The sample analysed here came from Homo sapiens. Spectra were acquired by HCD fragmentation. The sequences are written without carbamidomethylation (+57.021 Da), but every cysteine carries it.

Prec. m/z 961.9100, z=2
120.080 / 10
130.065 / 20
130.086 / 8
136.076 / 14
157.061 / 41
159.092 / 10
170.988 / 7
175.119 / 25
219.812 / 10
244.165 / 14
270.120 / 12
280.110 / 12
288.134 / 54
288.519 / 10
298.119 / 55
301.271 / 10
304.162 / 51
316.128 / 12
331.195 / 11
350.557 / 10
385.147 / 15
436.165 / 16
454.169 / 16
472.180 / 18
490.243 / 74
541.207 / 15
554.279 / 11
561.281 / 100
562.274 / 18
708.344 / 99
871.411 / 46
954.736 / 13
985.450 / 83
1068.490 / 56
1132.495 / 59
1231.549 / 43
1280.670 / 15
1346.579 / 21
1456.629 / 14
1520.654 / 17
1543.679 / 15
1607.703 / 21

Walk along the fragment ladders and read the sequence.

At charge 2+, a precursor m/z of 961.9100 gives a neutral mass of 1921.805 Da.

Stepping through the y ions from the C-terminus, beginning from water plus a proton (19.018):
y1 175.119: +156.101 = R
y2 304.162: +129.043 = E
y3 490.243: +186.081 = W
y4 561.281: +71.038 = A
y5 708.344: +147.063 = F
y6 871.411: +163.067 = Y
y7 985.450: +114.039 = N
y8 1132.495: +147.045 = M(+15.99)
y9 1231.549: +99.054 = V
y10 1346.579: +115.030 = D
y12 1520.654: +174.075 = maybe S + S
y13 1607.703: +87.049 = S
Delta mass, final y ion to intact peptide (MH+): 315.11 = a gap, perhaps E + W

So far the sequence reads <315.11>S<174.075>DVM[+15.9949]NYFAWER, with masses in place of the unread parts.

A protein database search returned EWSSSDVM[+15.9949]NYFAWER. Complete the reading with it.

- EW: calculated 315.122, observed 315.11
- SS: calculated 174.064, observed 174.075
Whole peptide: calculated 1921.794 Da, measured 1921.805.

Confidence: probable
Matched peaks: 561.28 = y4+, 708.34 = y5+, 985.45 = y7+, 490.24 = y3+, 1132.50 = y8+, 1068.49 = y8-CH4SO+, 298.12 = b2-H2O+, 288.13 = a2+, 304.16 = y2+, 871.41 = y6+, 1231.55 = y9+, 175.12 = y1+, 1607.70 = y13+, 1346.58 = y10+, 472.18 = b4-H2O+, 1520.65 = y12+, 385.15 = b3-H2O+, 1543.68 = y13-CH4SO+, 136.08 = immonium Y, 316.13 = b2+, 120.08 = immonium F, 159.09 = immonium W